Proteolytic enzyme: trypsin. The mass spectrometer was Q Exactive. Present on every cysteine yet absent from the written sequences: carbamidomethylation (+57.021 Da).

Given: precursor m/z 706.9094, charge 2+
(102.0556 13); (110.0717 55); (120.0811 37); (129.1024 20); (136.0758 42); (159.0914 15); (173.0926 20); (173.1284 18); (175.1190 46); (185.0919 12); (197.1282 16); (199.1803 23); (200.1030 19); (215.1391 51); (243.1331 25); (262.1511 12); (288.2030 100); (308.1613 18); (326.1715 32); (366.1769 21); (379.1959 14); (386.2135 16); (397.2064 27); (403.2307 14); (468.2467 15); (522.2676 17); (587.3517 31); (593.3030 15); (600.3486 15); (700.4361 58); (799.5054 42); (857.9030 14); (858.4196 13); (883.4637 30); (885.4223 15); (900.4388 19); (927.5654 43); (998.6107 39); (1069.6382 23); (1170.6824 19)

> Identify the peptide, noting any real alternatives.
ELTAAQVIALDIR [99%]

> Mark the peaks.
a1	102.0556
internal TA	173.0926
y1	175.1190
internal AQ	200.1030
a2	215.1391
b2	243.1331
y2	288.2030
b3-H2O	326.1715
b4-H2O	397.2064
y3	403.2307
b5-H2O	468.2467
y5	587.3517
y6	700.4361
y7	799.5054
y8	927.5654
y10	1069.6382
y11	1170.6824

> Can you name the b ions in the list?
b2.

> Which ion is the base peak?
m/z 288.2030 is assigned as y2, that is, the last 2 residues (IR), charge 1+.

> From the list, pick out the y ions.
y1, y2, y3, y5, y6, y7, y8, y10 and y11.

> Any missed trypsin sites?
Missed cleavages: none.